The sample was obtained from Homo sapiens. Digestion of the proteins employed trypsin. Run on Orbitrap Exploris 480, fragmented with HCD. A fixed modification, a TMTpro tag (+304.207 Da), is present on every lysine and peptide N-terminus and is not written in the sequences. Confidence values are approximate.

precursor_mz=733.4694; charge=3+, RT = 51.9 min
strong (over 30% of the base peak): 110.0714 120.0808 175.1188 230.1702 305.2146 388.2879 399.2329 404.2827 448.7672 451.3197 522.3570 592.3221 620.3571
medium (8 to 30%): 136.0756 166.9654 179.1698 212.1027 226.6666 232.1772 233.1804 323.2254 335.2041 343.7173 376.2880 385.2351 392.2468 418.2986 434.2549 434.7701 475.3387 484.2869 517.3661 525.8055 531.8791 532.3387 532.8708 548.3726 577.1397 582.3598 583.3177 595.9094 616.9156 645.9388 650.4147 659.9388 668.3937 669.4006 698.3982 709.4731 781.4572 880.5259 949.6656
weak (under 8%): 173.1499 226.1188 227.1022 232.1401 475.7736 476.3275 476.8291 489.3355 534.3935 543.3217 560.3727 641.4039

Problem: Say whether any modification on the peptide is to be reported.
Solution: No modification to report.

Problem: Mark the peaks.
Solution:
m/z 451.3197: y1 +K
m/z 522.3570: y2 +A
m/z 650.4147: y3 +Q
m/z 781.4572: y4 +M
m/z 880.5259: y5 +V
m/z 404.2827: b1 +V
m/z 517.3661: b2 +L
m/z 949.6656: b3 +K
m/z 475.3387: b3^2+
m/z 531.8791: b4^2+ +L
m/z 595.9094: b5^2+ +Q
m/z 659.9388: b6^2+ +Q
m/z 709.4731: b7^2+ +V
m/z 376.2880: a1
m/z 305.2146: intact tag

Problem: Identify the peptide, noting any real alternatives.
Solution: VLKLQQVMQAK - 99%

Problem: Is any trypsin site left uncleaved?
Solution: 1, after K3.

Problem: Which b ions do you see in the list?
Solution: b1, b2, b3, b4, b5, b6 and b7.

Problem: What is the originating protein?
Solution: Protein polybromo-1 (PBRM1, Q86U86), residues 473 to 483.